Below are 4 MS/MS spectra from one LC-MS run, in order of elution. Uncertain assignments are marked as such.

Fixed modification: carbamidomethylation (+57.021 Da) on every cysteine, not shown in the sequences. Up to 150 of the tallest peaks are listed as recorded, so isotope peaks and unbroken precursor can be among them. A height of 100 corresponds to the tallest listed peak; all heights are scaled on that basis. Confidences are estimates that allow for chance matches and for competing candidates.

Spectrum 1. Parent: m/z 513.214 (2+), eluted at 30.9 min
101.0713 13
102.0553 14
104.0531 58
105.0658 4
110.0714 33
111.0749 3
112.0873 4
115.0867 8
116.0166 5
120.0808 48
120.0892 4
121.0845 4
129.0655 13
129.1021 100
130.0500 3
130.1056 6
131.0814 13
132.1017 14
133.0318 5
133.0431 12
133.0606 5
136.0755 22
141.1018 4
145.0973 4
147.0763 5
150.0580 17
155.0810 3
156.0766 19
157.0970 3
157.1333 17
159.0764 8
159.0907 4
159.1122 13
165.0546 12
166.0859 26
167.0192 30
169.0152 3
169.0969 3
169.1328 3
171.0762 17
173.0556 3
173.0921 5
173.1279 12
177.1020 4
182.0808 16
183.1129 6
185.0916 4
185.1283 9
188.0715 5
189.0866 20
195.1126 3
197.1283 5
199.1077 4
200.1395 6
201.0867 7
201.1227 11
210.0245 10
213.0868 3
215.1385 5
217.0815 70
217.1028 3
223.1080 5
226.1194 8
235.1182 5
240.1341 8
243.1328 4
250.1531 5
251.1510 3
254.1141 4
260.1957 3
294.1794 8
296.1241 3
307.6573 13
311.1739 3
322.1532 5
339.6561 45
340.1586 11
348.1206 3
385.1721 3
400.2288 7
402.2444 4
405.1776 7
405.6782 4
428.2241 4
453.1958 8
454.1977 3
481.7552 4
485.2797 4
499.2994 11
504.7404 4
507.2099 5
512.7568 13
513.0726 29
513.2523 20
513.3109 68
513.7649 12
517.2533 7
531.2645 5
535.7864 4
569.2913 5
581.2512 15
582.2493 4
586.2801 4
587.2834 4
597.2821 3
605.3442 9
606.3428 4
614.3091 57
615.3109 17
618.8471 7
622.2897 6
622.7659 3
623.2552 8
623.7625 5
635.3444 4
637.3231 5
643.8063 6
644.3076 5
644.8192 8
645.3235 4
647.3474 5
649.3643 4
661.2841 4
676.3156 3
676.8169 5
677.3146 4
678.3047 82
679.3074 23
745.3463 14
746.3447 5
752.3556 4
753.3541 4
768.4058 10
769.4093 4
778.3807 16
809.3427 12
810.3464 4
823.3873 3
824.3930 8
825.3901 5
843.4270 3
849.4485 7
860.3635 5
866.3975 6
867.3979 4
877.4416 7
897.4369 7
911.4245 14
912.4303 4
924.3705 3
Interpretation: TDMPQM[+15.9949]RM
Estimated confidence: leaning
Other candidates: TDMPQMRM[+15.9949] [doubtful]
Taxon: Homo sapiens
Measured neutral mass: 1024.413 Da
Fragment ions for the first candidate:
Imm-Q 101.0713
Imm-M 104.0531
Imm-R-NH3 112.0873
y1 150.0580
a2 189.0866
b2 217.0815
y5-CH4SO++ 307.6573
y5++ 339.6561
y5++ isotope 340.1586
b3 348.1206
y6++ 405.1776
y6++ isotope 405.6782
y3 453.1958
y3 isotope 454.1977
y4-CH4SO 517.2533
y4 581.2512
y4 isotope 582.2493
y5-CH4SO 614.3091
y5-CH4SO isotope 615.3109
y5-NH3 661.2841
y5 678.3047
y5 isotope 679.3074
y6-CH4SO 745.3463
y6-CH4SO isotope 746.3447
y6 809.3427
y6 isotope 810.3464
y7 924.3705

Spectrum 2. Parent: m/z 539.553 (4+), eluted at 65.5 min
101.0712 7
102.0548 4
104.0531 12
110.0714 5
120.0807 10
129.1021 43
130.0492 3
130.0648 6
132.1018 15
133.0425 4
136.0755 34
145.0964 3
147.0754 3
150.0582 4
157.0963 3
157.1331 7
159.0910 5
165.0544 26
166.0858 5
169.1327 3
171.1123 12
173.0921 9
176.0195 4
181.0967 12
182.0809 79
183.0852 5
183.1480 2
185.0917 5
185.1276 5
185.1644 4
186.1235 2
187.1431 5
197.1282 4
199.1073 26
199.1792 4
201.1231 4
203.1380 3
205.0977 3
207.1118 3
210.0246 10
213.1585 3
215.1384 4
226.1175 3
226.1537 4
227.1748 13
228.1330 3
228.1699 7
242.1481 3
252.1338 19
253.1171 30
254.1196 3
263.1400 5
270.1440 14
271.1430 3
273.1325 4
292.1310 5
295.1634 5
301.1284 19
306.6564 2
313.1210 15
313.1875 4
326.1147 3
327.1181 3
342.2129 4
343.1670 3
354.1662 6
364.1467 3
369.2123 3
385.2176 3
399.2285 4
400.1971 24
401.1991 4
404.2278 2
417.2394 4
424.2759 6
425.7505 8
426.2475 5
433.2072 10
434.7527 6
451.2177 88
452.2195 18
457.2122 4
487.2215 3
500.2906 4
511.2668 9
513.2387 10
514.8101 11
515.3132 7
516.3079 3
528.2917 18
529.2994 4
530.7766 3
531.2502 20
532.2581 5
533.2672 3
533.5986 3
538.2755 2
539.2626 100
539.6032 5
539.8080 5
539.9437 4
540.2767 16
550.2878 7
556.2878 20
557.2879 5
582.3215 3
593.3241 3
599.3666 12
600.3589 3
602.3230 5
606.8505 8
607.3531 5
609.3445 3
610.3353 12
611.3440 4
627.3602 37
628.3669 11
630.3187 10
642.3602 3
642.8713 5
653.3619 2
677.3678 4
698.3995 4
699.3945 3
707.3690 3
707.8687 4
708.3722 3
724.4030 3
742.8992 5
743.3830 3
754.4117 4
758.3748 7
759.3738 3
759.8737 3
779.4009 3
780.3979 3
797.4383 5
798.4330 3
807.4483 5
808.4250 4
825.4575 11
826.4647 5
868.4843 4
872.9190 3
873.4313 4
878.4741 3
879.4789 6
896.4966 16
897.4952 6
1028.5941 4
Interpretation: RADSTVQLAPSPPKSPKVLY with an M+1 precursor
Estimated confidence: fairly confident
Chemical formula: C97H160N26O29
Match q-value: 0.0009
Taxon: Homo sapiens
Measured neutral mass: 2154.183 Da (M+1 peak)
Fragment ions:
Imm-Q 101.0712
Imm-Y 136.0755
y1 182.0809
y1 isotope 183.0852
y2 295.1634
b6-H2O++ 306.6564
internal QLA 313.1875
b3 343.1670
internal LAPS 369.2123
b10-H2O++ 511.2668
b5-H2O 513.2387
y9++ 514.8101
y9++ isotope 515.3132
b5 531.2502
b5 isotope 532.2581
a6 602.3230
y11++ 606.8505
y11++ isotope 607.3531
b6 630.3187
y12++ 642.3602
b7 758.3748
b7 isotope 759.3738
b16-NH3++ 808.4250
y9 1028.5941

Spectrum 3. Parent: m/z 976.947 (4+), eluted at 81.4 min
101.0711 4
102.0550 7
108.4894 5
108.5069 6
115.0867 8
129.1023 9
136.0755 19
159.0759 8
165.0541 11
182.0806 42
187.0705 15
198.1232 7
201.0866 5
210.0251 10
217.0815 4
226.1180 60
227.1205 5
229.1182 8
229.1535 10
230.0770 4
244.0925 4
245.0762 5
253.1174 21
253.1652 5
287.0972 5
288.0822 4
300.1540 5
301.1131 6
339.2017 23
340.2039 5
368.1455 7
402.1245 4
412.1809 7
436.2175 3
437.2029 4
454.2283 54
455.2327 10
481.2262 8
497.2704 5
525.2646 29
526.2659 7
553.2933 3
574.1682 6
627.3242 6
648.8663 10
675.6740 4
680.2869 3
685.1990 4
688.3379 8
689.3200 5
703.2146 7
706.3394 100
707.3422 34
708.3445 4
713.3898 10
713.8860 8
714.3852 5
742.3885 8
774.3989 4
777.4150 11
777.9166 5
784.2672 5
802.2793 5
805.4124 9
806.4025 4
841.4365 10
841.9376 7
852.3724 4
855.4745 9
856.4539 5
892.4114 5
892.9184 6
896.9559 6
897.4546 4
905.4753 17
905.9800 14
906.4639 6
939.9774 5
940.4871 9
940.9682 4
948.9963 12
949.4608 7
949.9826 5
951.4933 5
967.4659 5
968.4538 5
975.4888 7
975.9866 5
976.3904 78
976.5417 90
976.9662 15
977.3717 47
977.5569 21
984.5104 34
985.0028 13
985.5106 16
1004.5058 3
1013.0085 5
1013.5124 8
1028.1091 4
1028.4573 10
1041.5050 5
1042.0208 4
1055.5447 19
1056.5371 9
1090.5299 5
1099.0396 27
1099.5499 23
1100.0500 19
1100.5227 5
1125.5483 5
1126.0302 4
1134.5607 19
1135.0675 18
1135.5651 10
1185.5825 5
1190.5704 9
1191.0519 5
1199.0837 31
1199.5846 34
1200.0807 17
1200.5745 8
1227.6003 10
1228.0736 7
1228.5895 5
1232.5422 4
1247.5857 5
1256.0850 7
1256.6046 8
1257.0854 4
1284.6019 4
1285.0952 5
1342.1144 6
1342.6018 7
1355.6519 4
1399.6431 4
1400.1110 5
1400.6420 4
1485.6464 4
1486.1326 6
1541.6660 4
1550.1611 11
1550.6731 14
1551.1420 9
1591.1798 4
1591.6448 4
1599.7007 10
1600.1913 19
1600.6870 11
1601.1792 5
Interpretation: LRSQQELEAKLEQQQSAGGDAEGGGDDGDEVPQIDAY with an M+1 precursor
Estimated confidence: confident
Chemical formula: C160H251N47O67
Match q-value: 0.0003
Taxon: Homo sapiens
Measured neutral mass: 3903.759 Da (M+1 peak)
Fragment ions:
Imm-Q 101.0711
Imm-E 102.0550
Imm-Y 136.0755
internal SA 159.0759
y1 182.0806
internal DA 187.0705
internal PQ-CO 198.1232
internal EA 201.0866
internal DE-CO 217.0815
internal PQ 226.1180
internal PQ isotope 227.1205
internal EV 229.1182
internal GGD 230.0770
internal GDA 244.0925
internal DE 245.0762
y2 253.1174
b2-NH3 253.1652
internal GGGD 287.0972
internal GDD 288.0822
internal IDA 300.1540
internal AGGD 301.1131
internal PQI 339.2017
internal PQI isotope 340.2039
y3 368.1455
internal EVPQ 454.2283
internal EVPQ isotope 455.2327
y4 481.2262
internal PQIDA 525.2646
internal PQIDA isotope 526.2659
b11++ 648.8663
b18+++ 675.6740
y6-H2O 688.3379
y6-NH3 689.3200
y6 706.3394
y6 isotope 707.3422
y6 2nd isotope 708.3445
b12++ 713.3898
b12++ isotope 713.8860
a6 714.3852
b6 742.3885
b13++ 777.4150
b13++ isotope 777.9166
y7 805.4124
b14++ 841.4365
b14++ isotope 841.9376
b7 855.4745
b15-NH3++ 896.9559
b15-NH3++ isotope 897.4546
b15++ 905.4753
b15++ isotope 905.9800
b16-H2O++ 939.9774
b16-NH3++ 940.4871
b16++ 948.9963
b8-NH3 967.4659
b8 984.5104
b8 isotope 985.5106
b18-NH3++ 1004.5058
b18++ 1013.0085
b18++ isotope 1013.5124
b9 1055.5447
b20-NH3++ 1090.5299
b20++ 1099.0396
b20++ isotope 1099.5499
b20++ 2nd isotope 1100.0500
b21-H2O++ 1125.5483
b21-NH3++ 1126.0302
b21++ 1134.5607
b21++ isotope 1135.0675
b21++ 2nd isotope 1135.5651
b22-NH3++ 1190.5704
b22++ 1199.0837
b22++ isotope 1199.5846
b22++ 2nd isotope 1200.0807
b22++ 3rd isotope 1200.5745
b23++ 1227.6003
b24-NH3++ 1247.5857
b24++ 1256.0850
b25++ 1284.6019
b25++ isotope 1285.0952
b26++ 1342.1144
b27++ 1399.6431
b29++ 1485.6464
b30-NH3++ 1541.6660
b30++ 1550.1611
b30++ isotope 1550.6731
b31++ 1599.7007
b31++ isotope 1600.1913
b31++ 2nd isotope 1600.6870
b31++ 3rd isotope 1601.1792

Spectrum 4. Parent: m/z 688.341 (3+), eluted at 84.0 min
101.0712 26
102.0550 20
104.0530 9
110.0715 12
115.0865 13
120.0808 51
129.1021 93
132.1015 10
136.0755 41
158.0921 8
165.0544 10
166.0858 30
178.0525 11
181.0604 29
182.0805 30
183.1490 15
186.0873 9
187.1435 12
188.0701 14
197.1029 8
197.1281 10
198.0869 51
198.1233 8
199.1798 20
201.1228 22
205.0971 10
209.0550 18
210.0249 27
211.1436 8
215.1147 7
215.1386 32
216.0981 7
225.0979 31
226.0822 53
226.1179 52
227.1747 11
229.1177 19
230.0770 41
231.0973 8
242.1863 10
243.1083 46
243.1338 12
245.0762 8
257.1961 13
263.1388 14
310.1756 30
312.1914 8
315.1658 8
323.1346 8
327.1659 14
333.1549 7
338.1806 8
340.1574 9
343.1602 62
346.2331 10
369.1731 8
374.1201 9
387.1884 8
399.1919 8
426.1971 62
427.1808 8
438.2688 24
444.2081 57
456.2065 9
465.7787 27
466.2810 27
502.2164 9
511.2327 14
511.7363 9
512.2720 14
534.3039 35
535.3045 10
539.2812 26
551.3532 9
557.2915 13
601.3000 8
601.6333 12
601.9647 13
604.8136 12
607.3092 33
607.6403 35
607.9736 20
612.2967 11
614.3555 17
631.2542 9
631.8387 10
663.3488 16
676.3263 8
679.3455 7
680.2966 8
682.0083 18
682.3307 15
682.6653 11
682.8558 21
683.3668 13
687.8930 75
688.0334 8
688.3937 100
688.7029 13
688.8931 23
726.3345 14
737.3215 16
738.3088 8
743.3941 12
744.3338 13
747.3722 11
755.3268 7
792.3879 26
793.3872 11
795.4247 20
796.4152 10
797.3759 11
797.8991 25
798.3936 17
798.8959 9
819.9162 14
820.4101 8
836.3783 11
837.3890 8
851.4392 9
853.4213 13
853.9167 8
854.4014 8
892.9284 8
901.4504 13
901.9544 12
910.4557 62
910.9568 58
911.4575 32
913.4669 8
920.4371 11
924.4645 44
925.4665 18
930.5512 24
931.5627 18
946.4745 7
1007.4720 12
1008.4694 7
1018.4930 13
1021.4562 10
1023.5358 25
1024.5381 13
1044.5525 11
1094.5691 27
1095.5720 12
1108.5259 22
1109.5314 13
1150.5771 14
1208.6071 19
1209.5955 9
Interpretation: QNPQTEGVNAVEDEIKKY with an M+1 precursor
Estimated confidence: confident
Chemical formula: C88H140N24O33
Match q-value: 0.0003
Taxon: Homo sapiens
Measured neutral mass: 2062.001 Da (M+1 peak)
Fragment ions:
a1 101.0712
Imm-E 102.0550
Imm-Y 136.0755
y1 182.0805
a2 215.1147
b2-H2O 225.0979
b2-NH3 226.0822
b2 243.1083
y2 310.1756
b3-NH3 323.1346
internal PQT 327.1659
b3 340.1574
internal EDE 374.1201
internal TEGV 387.1884
y3 438.2688
internal PQTE 456.2065
y8++ 512.2720
y9-NH3++ 539.2812
y4 551.3532
y10++ 604.8136
y16+++ 607.3092
y16+++ isotope 607.6403
y16+++ 2nd isotope 607.9736
internal PQTEGV 612.2967
b6-H2O 680.2966
parent-H2O+++ 682.0083
parent-NH3+++ 682.3307
parent-NH3+++ isotope 682.6653
y12++ 682.8558
b7-H2O 737.3215
b7-NH3 738.3088
y13++ 747.3722
b7 755.3268
y6 795.4247
y14++ 797.8991
y14++ isotope 798.3936
y14++ 2nd isotope 798.8959
b8-H2O 836.3783
b8-H2O isotope 837.3890
y15-NH3++ 853.4213
y15-NH3++ isotope 853.9167
b8 854.4014
y16-H2O++ 901.4504
y16-H2O++ isotope 901.9544
y16++ 910.4557
y16++ isotope 910.9568
y16++ 2nd isotope 911.4575
y7 924.4645
y7 isotope 925.4665
b10-H2O 1021.4562
y8 1023.5358
y8 isotope 1024.5381
y9 1094.5691
y9 isotope 1095.5720
y10 1208.6071

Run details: The sample was taken from Homo sapiens. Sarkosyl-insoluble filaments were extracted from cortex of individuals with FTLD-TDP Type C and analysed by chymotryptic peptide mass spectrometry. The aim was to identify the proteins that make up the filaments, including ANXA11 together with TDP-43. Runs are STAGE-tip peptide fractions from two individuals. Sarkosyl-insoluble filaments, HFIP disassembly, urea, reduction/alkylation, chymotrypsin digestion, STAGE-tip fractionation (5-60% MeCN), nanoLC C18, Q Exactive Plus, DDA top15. The sample was digested using chymotrypsin. Which instrument and fragmentation? Q Exactive Plus and HCD.